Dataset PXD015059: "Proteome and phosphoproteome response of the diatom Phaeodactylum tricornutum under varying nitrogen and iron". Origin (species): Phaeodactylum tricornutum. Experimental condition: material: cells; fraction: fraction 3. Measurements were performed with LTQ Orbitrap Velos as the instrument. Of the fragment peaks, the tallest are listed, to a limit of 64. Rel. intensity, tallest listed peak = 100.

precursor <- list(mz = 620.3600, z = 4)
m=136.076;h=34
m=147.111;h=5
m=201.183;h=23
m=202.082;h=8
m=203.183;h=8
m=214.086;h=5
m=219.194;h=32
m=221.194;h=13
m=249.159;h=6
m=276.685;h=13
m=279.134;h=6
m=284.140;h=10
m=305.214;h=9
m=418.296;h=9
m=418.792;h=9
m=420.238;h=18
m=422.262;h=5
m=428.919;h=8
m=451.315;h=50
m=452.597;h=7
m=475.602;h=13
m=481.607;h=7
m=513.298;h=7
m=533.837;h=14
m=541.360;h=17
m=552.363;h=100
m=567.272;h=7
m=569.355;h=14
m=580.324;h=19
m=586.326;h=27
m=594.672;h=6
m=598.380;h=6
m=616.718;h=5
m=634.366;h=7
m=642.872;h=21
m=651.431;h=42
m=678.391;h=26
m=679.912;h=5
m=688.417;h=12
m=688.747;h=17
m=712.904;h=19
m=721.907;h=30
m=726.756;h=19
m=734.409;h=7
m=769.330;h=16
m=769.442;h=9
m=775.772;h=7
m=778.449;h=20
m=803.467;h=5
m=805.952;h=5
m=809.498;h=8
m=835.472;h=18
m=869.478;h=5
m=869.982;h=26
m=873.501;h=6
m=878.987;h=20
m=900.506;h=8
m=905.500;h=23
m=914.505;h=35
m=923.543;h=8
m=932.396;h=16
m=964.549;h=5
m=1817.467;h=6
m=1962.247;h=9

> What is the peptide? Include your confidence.
  (itraq8)-LTDK(itraq8)AM(ox)ASINSAVTK(itraq8) (prob. 0.99)

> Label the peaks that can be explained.
202.082 internal NS | 276.685 y2^2 | 305.214 intact tag | 418.296 b1 | 451.315 y1 | 533.837 b4^2 | 552.363 y2 | 569.355 b5^2 | 634.366 b3 | 642.872 b6^2 | 651.431 y3 | 678.391 b7^2 | 712.904 b8-H2O^2 | 721.907 b8^2 | 769.442 b9-H2O^2 | 778.449 b9^2 | 809.498 y5 | 835.472 b10^2 | 869.982 b11-H2O^2 | 878.987 b11^2 | 914.505 b12^2 | 923.543 y6

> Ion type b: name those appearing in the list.
b1, b3, b4, b5, b6, b7, b8, b9, b10, b11 and b12.

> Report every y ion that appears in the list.
y1, y2, y3, y5 and y6.

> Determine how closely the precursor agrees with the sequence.
The error is -7.4 ppm relative to the theoretical m/z of 620.3646.